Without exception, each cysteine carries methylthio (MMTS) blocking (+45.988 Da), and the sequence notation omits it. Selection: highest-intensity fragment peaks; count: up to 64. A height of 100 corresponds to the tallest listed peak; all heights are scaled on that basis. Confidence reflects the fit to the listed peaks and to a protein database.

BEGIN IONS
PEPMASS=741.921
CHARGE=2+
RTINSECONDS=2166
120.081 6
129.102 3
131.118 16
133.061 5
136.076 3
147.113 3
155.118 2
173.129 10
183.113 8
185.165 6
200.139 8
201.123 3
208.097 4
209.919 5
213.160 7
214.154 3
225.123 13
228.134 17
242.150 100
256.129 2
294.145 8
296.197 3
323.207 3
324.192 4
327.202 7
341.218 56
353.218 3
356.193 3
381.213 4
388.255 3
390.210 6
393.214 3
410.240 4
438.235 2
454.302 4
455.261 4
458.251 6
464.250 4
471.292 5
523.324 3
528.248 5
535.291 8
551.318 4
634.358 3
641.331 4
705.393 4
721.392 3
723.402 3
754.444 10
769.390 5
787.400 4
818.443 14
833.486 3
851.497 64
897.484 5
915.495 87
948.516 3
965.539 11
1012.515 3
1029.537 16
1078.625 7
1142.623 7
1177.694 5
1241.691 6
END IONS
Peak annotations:
147.113,y1
388.255,y3
535.291,y4
634.358,y5
721.392,y6
818.443,y7
915.495,y8
458.251,y8^2
1029.537,y9
1142.623,y10
1241.691,y11
242.150,b2
341.218,b3
454.302,b4
129.102,y1-18
471.292,y4-64
754.444,y7-64
851.497,y8-64
897.484,y8-18
965.539,y9-64
1012.515,y9-17
1078.625,y10-64
1177.694,y11-64
225.123,b2-17
323.207,b3-18
324.192,b3-17
551.318,b5-17
214.154,a2
185.165,int VL-28
200.139,int QV-28
213.160,int VL
228.134,int QV
327.202,int VLN
381.213,int PPSV
455.261,int QVLN
528.248,int PPSVM(+15.99)
641.331,int PPSVM(+15.99)L
Peptide matches:
#1 IQVLNPPSVM(+15.99)LQK (0.99)
Monoisotopic mass: 1481.8276 Da; Intensity explained: 80%; Source protein: BPI fold-containing family B member 4 (BPIFB4, P59827); Residues: 481-493; Observed mass: 1481.827 Da; Order taken from the database: I1-Q2, L11-Q12

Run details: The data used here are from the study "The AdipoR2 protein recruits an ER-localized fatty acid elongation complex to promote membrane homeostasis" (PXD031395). Species in the dataset: Caenorhabditis elegans and Homo sapiens. Experimental condition: strain: HEK293; material: cells; extract: anti-HA immunoprecipitate; method: Q Exactive HF, HCD. Digested with trypsin. Fragmentation technique: HCD.